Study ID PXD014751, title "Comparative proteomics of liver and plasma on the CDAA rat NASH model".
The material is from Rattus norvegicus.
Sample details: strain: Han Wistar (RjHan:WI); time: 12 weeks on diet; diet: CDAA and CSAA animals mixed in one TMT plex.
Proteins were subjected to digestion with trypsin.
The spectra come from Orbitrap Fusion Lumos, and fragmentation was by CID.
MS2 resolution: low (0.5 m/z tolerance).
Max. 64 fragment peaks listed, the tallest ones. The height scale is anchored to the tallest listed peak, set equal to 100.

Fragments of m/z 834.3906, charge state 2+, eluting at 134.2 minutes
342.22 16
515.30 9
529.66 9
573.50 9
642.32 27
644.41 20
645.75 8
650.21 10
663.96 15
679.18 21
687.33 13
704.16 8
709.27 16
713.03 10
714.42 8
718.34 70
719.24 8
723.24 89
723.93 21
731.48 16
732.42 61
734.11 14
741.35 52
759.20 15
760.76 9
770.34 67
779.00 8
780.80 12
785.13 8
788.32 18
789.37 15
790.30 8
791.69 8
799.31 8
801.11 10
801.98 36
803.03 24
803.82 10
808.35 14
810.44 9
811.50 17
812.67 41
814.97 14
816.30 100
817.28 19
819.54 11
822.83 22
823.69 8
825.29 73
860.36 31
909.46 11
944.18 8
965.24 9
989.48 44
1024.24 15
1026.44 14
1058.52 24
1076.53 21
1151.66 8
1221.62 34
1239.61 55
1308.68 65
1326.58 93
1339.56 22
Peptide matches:
1. [+229.1629]-VSVESEESYSHW	confident, 99%
Modifications: a TMT 6/10/11-plex tag on the N-terminus; Calculated monoisotopic mass: 1666.7678 Da; Mass error: -0.7 ppm; Bonds covered: 10 of 11; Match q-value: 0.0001; Organism: Rattus norvegicus; Peptide ends: one end was not made by the enzyme
Assignments: 342.22: y(2), 679.18: y(5), 808.35: y(6), 1024.24: y(8), 1339.56: y(11), 515.30: b(3), 644.41: b(4), 731.48: b(5), 860.36: b(6), 989.48: b(7), 1076.53: b(8), 1239.61: b(9), 1326.58: b(10), 732.42: b(11)++, 714.42: b(5)-NH3, 1058.52: b(8)-H2O, 1221.62: b(9)-H2O, 1308.68: b(10)-H2O, 825.29: p-H2O++